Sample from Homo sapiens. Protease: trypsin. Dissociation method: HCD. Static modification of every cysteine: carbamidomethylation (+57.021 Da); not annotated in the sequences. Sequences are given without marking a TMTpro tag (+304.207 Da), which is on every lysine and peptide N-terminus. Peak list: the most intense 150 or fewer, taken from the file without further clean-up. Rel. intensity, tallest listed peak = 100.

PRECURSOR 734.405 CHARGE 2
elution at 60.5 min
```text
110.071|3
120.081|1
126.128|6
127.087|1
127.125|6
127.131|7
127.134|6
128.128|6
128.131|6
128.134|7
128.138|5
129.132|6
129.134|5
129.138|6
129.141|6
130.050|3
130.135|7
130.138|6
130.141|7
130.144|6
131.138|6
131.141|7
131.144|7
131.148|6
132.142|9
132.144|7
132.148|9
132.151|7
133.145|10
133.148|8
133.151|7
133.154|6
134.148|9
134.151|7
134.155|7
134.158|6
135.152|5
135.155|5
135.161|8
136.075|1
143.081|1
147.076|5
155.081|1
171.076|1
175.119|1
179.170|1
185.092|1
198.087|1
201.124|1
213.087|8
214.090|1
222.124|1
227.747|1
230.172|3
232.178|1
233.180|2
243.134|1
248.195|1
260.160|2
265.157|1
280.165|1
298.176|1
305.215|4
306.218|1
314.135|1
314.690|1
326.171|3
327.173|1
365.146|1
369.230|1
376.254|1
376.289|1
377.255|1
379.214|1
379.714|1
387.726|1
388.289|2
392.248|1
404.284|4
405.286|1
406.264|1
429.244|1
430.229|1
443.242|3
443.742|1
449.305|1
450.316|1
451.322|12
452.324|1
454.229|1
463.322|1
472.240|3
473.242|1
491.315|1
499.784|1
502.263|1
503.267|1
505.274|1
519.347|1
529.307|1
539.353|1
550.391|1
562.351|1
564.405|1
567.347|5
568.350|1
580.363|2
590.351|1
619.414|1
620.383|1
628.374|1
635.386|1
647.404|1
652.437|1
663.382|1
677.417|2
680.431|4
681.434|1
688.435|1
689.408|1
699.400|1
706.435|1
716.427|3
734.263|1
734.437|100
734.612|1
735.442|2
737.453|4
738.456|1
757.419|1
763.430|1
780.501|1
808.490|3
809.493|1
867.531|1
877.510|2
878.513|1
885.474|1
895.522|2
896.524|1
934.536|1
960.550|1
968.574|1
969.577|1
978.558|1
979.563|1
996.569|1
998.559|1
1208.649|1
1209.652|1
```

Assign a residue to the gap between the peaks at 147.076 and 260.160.
Subtraction gives 113.084, which matches the residue mass of leucine or isoleucine (L/I) (113.084).

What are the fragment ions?
reporter at 133.145; reporter at 134.148; reporter at 132.148; reporter at 132.142; reporter at 133.148; reporter at 135.161; reporter at 131.144; reporter at 133.151; reporter at 131.141; reporter at 130.135; reporter at 130.141; reporter at 128.134; reporter at 134.155; reporter at 134.151; reporter at 127.131; reporter at 132.151; reporter at 132.144; reporter at 126.128; reporter at 129.138; reporter at 129.132; reporter at 130.144; reporter at 133.154; reporter at 127.134; reporter at 128.128; reporter at 128.131; reporter at 131.148; reporter at 129.141; reporter at 134.158; reporter at 127.125; reporter at 130.138; reporter at 131.138; reporter at 135.152; reporter at 135.155; reporter at 128.138; b2 at 567.347; y1 at 147.076; reporter at 129.134; b4 at 737.453; whole tag at 305.215; b1 at 404.284; b3 at 680.431; b5 at 808.490; internal PDL at 326.171; y4 at 472.240; b6-H2O at 877.510; y2 at 260.160; b6 at 895.522; b7-H2O at 978.558; a1 at 376.289; b4 M+1 at 738.456; b5 M+1 at 809.493; b6 M+1 at 896.524; Y immonium at 136.075; b3 M+1 at 681.434; b7 at 996.569; b2 M+1 at 568.350; internal TPD at 314.135; a3 at 652.437; b1 M+1 at 405.286; y2-NH3 at 243.134; b6-H2O M+1 at 878.513; a6 at 867.531; y4 M+1 at 473.242; y4-H2O at 454.229; a2 at 539.353; a7 at 968.574; b9 at 1208.649; b7-H2O M+1 at 979.563; whole tag M+1 at 306.218; b9 M+1 at 1209.652; internal PDL M+1 at 327.173; a7 M+1 at 969.577

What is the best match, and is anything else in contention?
VYLGASTPDLQ (prob. 99%)

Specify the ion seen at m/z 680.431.
m/z 680.431 represents b3, namely the first 3 residues (VYL), charge 1+.

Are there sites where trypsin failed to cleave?
None.